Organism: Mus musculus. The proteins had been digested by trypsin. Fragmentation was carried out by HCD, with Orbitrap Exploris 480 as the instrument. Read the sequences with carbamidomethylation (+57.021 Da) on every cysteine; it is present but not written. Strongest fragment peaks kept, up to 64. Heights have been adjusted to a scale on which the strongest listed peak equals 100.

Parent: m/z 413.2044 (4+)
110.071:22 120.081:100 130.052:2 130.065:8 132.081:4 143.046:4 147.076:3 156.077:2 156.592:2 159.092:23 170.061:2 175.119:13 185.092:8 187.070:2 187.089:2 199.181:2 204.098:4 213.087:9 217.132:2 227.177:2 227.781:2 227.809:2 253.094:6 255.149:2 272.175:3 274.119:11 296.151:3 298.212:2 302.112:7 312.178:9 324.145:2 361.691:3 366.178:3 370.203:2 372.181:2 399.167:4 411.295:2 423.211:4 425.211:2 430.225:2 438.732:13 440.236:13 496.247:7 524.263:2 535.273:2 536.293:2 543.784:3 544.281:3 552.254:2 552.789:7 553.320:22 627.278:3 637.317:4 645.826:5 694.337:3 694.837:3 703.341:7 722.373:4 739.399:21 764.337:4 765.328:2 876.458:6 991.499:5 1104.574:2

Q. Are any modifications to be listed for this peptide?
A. Negative.

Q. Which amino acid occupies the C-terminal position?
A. Arginine, R.

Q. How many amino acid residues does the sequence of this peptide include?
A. 12 amino acid residues.

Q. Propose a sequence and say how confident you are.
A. FPDWLDHWLQHR
Match confidence: confident

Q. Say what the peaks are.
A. 110.071 imm(H) | 120.081 imm(F) | 156.592 y(2)^2 | 159.092 imm(W) | 175.119 y(1) | 185.092 int PD-28 | 213.087 int PD | 217.132 a(2) | 253.094 int DH | 274.119 int DW-28 | 296.151 int HW-28 | 302.112 int DW | 312.178 y(2) | 324.145 int HW | 361.691 y(5)-17^2 | 366.178 int LDH | 370.203 y(5)^2 | 399.167 int PDW | 423.211 y(3)-17 | 438.732 y(6)^2 | 440.236 y(3) | 496.247 y(7)^2 | 536.293 y(4)-17 | 543.784 y(8)-18^2 | 544.281 y(8)-17^2 | 552.254 int WLDH | 552.789 y(8)^2 | 553.320 y(4) | 627.278 int PDWLD | 637.317 y(9)-17^2 | 645.826 y(9)^2 | 694.337 y(10)-18^2 | 694.837 y(10)-18^2 isotope | 703.341 y(10)^2 | 722.373 y(5)-17 | 739.399 y(5) | 764.337 int PDWLDH | 876.458 y(6) | 1104.574 y(8)

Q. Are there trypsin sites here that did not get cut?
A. No site was missed.

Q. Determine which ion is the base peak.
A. m/z 120.081 = imm(F); the immonium ion of phenylalanine.

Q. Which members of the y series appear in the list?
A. y1, y2, y3, y4, y5, y6, y7, y8, y9 and y10.